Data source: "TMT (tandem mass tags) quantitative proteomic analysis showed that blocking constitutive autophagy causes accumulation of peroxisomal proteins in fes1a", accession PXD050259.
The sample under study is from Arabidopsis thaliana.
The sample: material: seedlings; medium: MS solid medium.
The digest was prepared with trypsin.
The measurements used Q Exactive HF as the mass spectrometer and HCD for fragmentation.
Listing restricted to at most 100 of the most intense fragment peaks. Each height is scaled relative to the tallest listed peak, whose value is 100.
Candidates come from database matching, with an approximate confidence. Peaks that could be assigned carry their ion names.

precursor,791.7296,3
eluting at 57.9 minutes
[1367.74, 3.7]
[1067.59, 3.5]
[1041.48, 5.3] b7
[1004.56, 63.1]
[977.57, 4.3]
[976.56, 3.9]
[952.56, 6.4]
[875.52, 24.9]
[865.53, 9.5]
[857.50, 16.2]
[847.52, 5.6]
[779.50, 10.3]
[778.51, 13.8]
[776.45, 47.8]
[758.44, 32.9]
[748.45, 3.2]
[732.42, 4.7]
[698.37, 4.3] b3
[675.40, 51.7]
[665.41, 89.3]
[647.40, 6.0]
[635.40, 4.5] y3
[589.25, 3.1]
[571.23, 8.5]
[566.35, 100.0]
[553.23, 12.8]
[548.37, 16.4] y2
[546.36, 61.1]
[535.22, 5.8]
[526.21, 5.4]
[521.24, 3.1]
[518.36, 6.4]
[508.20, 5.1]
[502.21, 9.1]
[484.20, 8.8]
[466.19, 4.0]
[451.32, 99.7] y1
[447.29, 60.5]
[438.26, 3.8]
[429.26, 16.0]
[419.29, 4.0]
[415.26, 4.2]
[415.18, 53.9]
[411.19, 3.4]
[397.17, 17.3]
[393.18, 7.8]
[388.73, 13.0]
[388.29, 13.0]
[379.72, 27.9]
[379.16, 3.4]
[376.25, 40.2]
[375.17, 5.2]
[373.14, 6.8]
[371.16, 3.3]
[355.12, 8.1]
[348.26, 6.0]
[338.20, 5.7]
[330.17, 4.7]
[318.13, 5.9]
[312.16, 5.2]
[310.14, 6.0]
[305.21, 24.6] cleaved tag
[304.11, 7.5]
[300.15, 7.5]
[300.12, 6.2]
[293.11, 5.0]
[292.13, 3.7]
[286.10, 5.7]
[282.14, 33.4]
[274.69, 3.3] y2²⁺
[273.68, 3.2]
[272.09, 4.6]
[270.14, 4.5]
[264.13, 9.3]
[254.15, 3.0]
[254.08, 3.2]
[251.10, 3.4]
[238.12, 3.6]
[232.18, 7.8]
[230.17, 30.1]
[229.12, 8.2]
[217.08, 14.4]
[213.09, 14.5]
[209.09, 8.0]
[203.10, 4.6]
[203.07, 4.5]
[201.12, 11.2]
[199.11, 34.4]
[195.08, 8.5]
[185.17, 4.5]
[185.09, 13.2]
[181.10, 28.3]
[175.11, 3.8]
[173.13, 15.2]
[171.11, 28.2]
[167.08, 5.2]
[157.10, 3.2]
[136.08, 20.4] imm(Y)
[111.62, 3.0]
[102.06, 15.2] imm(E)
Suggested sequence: (tmtpro)-TYEGGNDYEIYESPK(tmtpro) (90%)
Modifications: a TMTpro tag on the N-terminus and a TMTpro tag on K15 | Molecular formula: C94[13C]14H159N19[15N]4O36 | Precursor mass error: +0.0 ppm | Explained intensity: 13% | Bond coverage: 5 of 14 | Measured neutral mass: 2372.167 Da | Residues whose order the peaks leave open: T1-E3, G4-D7, Y8-E12